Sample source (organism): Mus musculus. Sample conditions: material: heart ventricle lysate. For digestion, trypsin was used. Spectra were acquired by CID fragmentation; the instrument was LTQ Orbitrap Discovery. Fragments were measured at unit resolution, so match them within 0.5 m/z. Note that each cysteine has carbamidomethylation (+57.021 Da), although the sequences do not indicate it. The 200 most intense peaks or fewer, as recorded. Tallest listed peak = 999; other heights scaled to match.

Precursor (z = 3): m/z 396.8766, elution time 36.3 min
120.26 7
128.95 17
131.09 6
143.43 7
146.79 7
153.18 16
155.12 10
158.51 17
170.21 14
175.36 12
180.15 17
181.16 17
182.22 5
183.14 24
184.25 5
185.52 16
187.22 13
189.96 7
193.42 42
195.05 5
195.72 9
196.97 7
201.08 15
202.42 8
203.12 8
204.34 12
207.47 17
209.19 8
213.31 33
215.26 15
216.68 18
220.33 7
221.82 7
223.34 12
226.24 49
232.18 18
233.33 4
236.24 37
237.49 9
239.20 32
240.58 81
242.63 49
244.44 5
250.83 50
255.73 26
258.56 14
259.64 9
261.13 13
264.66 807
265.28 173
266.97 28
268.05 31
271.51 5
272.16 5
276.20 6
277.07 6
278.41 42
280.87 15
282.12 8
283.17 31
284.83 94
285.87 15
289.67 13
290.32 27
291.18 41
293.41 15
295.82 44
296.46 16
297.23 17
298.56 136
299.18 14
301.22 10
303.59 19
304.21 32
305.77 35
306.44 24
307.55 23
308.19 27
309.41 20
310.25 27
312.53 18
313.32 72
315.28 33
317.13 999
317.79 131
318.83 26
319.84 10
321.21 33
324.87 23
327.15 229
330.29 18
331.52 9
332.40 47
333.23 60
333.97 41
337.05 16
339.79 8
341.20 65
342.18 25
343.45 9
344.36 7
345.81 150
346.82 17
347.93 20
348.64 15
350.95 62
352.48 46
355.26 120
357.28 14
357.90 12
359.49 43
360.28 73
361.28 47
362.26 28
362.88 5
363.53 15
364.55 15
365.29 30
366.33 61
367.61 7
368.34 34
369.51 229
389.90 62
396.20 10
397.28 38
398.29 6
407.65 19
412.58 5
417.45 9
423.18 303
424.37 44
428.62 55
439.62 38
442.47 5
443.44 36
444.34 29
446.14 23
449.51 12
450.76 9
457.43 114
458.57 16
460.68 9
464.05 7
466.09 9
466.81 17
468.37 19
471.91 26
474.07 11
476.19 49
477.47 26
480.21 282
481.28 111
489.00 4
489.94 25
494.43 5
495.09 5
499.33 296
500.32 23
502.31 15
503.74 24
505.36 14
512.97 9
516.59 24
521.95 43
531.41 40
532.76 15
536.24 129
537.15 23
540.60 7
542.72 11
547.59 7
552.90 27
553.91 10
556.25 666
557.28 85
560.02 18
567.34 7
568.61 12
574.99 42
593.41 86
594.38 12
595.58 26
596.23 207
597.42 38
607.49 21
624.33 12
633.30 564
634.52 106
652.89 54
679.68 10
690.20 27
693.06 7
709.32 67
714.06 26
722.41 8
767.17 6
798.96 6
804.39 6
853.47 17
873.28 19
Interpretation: no confident match